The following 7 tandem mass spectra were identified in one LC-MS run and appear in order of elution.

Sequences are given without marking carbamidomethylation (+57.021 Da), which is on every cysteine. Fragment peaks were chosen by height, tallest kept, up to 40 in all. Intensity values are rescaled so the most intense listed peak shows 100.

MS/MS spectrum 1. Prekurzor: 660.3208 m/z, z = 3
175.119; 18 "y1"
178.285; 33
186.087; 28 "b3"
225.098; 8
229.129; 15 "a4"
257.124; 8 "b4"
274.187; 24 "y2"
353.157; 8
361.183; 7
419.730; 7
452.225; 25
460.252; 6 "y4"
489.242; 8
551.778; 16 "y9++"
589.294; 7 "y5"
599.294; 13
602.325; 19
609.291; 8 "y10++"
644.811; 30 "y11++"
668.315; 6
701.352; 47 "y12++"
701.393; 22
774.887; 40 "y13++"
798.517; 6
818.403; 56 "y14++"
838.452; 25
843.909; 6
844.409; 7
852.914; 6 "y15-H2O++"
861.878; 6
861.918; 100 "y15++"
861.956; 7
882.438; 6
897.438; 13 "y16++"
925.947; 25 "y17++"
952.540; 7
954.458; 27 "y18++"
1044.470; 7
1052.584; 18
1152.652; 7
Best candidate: AGGASSFLADRVEEEGEVR
Confidence: 99%
PTMs: none; Matched intensity: 65%; Cleavages seen: 14 of 18; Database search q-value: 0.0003; Species: Escherichia coli

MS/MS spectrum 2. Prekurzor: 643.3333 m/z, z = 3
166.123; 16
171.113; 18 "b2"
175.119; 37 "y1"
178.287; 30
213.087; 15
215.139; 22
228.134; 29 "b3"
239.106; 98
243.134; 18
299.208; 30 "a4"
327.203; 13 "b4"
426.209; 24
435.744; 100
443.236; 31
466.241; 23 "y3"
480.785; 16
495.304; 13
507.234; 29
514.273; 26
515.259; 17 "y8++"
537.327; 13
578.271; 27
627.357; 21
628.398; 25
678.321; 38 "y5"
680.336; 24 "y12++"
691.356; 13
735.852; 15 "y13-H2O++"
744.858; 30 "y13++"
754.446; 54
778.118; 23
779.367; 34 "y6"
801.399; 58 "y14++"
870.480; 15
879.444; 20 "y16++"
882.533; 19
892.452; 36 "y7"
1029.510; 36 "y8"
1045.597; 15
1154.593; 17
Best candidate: GLGVIESSGVHLTPDYQR
Confidence: 99%
PTMs: none; Matched intensity: 40%; Cleavages seen: 11 of 17; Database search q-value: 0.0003; Species: Escherichia coli

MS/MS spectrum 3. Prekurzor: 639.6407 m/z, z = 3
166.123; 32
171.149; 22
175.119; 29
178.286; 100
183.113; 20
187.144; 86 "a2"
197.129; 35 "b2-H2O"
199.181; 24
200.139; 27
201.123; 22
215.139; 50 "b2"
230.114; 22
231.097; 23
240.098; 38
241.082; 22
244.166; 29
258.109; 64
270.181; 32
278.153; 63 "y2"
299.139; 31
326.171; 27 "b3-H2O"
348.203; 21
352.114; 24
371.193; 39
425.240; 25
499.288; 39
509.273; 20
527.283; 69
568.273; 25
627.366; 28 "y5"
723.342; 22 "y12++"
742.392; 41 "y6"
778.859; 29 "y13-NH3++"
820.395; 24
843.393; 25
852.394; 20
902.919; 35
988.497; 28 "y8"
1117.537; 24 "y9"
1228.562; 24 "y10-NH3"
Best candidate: ITEQEAQEM(ox)VDHLVMK
Confidence: 90%
PTMs: oxidation on M9; Matched intensity: 34%; Cleavages seen: 7 of 15; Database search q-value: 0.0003; Species: Escherichia coli

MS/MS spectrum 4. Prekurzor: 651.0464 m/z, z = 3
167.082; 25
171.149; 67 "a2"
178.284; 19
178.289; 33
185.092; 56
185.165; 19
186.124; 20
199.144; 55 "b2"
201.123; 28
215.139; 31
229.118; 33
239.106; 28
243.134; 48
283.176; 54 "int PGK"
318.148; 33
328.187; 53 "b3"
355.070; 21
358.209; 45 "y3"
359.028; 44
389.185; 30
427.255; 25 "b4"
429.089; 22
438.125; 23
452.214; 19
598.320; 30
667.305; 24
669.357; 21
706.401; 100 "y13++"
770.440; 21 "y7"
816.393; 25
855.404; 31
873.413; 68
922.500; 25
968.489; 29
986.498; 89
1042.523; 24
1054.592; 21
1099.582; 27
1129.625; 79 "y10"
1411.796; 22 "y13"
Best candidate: VVEVIPGKPYVGLELPNK
Confidence: 90%
PTMs: none; Matched intensity: 36%; Cleavages seen: 7 of 17; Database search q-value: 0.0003; Species: Escherichia coli

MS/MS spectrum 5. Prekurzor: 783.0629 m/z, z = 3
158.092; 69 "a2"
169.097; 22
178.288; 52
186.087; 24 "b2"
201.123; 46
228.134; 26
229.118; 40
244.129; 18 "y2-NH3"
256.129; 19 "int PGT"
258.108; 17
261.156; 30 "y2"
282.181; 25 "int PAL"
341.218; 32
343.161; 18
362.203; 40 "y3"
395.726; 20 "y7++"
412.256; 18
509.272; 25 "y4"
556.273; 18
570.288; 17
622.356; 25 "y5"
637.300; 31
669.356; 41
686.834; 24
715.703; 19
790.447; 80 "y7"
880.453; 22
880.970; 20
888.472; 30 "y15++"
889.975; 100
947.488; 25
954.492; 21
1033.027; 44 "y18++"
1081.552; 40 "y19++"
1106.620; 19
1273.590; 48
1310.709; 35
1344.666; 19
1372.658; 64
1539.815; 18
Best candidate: NAPGTMMILRDEEVPALFTNK
Confidence: 90%
PTMs: none; Matched intensity: 38%; Cleavages seen: 8 of 20; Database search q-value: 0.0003; Species: Escherichia coli

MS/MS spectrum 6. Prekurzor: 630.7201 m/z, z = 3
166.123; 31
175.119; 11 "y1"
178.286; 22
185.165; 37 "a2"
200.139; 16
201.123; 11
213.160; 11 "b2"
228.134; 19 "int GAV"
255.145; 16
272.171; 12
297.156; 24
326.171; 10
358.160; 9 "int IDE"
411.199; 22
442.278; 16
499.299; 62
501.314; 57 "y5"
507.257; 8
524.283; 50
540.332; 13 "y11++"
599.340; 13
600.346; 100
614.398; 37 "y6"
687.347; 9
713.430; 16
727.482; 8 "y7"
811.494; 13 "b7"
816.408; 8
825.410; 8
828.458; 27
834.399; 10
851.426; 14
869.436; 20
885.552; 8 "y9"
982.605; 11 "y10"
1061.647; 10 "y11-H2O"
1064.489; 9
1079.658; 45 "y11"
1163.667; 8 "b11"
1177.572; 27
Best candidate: VIDEIKLPPGTIIGAVVR
Confidence: 90%
PTMs: none; Matched intensity: 35%; Cleavages seen: 8 of 17; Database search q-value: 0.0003; Species: Escherichia coli

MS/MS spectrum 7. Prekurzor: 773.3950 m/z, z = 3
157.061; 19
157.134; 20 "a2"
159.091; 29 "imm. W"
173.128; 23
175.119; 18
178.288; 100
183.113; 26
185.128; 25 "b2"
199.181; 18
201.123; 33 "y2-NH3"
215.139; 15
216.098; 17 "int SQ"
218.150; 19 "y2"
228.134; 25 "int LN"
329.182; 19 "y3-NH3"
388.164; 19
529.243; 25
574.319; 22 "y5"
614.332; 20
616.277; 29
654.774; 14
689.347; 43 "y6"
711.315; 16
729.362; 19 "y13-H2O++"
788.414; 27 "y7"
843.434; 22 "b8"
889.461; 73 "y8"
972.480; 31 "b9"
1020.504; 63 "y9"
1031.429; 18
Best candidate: LASQLSGWELNVMTVDDLQAK
Confidence: 90%
PTMs: none; Matched intensity: 58%; Cleavages seen: 9 of 20; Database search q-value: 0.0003; Species: Escherichia coli

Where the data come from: The sample is from Escherichia coli. Anti-FLAG pulldown with TEV elution; sulfo-SDA crosslinking (50-1000 µM) with UV stimulation at 365 nm; LysC/trypsin digestion; Superdex peptide SEC fractionation; nanoLC on 50 cm EASY-Spray C18; Orbitrap Fusion Lumos DDA with HCD; xiSEARCH. Conditions of this sample: run type: fraction series; strain: K12; material: affinity pull-down eluate from cell lysate; genotype: SPA-tagged nusG; treatment: anti-FLAG pull-down, bait NusG; extract: sulfo-SDA crosslinked tryptic peptides, peptide size exclusion fraction; fraction: SEC fraction 08. The digest was prepared with trypsin. Instrument used: Orbitrap Fusion Lumos.